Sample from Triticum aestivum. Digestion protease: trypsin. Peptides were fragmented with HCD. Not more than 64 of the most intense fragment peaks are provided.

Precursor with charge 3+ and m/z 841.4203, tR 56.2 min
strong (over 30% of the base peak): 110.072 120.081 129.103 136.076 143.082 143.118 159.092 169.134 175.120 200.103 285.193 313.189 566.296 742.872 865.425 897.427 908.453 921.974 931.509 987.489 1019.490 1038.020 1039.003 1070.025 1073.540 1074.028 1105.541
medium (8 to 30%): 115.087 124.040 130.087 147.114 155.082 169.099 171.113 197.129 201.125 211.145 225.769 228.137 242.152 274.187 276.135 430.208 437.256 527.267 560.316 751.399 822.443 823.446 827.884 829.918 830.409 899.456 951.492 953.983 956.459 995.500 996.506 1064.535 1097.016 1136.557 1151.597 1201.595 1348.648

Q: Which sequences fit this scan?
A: AAGLATMIAAM[+15.9949]RPDIDNIDEYVR
ID confidence: near certain

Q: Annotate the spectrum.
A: 115.087 a2, 136.076 immonium Y, 143.082 b2, 175.120 y1, 200.103 b3, 242.152 int. AGL, 274.187 y2, 285.193 a4, 313.189 b4, 437.256 y3, 566.296 y4, 897.427 y15++, 908.453 y7, 921.974 y16-CH4SO++, 953.983 y16++, 987.489 y17-CH4SO++, 1019.490 y17++, 1038.020 y18-CH4SO++, 1070.025 y18++, 1073.540 y19-CH4SO++, 1097.016 y19-NH3++, 1105.541 y19++, 1136.557 y9, 1348.648 y11

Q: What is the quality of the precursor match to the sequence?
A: The error is +3.4 ppm, given a calculated m/z of 841.4174.

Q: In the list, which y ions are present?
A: y1, y2, y3, y4, y7, y9, y11, y15, y16, y17, y18 and y19.

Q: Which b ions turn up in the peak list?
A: b2, b3 and b4.

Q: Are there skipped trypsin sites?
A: No site was missed.